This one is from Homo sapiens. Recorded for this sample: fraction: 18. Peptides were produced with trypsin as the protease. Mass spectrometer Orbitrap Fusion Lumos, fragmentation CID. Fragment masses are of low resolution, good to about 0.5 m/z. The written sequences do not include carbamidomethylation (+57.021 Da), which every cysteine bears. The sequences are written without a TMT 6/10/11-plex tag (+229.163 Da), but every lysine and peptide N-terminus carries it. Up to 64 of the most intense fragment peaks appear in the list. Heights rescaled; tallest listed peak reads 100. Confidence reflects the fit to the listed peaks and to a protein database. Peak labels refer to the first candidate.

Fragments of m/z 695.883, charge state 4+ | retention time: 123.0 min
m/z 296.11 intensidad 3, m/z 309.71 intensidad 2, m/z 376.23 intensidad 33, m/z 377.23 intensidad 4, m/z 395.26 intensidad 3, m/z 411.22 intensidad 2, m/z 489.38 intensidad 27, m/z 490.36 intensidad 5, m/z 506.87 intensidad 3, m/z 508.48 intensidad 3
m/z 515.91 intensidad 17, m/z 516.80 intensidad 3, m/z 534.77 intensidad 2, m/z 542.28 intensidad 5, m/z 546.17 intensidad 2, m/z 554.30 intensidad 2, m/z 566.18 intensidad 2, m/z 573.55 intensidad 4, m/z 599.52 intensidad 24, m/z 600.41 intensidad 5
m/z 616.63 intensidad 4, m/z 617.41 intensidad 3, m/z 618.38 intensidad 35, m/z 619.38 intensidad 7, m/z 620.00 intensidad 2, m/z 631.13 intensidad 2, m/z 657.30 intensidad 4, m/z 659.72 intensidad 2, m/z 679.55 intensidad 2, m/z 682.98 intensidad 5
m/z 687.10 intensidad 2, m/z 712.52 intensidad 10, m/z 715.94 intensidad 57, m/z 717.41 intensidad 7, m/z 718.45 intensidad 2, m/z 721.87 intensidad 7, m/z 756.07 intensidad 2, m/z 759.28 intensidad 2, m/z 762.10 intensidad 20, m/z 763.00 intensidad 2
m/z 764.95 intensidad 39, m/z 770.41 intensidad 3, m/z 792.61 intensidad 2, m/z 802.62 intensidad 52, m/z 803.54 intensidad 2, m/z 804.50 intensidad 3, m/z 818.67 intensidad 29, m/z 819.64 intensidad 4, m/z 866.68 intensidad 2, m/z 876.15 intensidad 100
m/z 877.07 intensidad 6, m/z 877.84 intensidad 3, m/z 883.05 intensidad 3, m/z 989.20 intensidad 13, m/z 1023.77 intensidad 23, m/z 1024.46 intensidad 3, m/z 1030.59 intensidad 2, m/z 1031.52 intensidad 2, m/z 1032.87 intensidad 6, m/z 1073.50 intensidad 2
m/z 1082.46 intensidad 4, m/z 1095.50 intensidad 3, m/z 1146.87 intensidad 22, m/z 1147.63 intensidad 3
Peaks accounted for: y1 +K = 376.23, y2 +L = 489.38, y3 +E = 618.38, y3^2+ = 309.71, y4 +V = 717.41, y5 +S = 804.50, y7 +PE = 1030.59, y7^2+ = 515.91, y12^2+ = 792.61, b8^2+ = 599.52, b10^2+ +PE = 712.52, b11^2+ +V = 762.10, b12^2+ +L = 818.67, b13^2+ +D = 876.15, b15^2+ +PE = 989.20, b18^2+ +SVE = 1146.87, b16-18^2+ = 1023.77, y1 isotope = 377.23, y2 isotope = 490.36, y3 isotope = 619.38, y4 isotope = 718.45
Candidate: EAHQLFLEPEVLDPESVELK 0.99
Modifications: only the fixed ones; Formula: C121[13C]8H204N26[15N]2O39; Calculated monoisotopic mass: 2779.5050 Da; Backbone bonds with an ion: 10 of 19; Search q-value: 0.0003; Neutral mass: 2779.503 Da; Order not shown by the fragments: E1-E8, P9-E10, P14-E15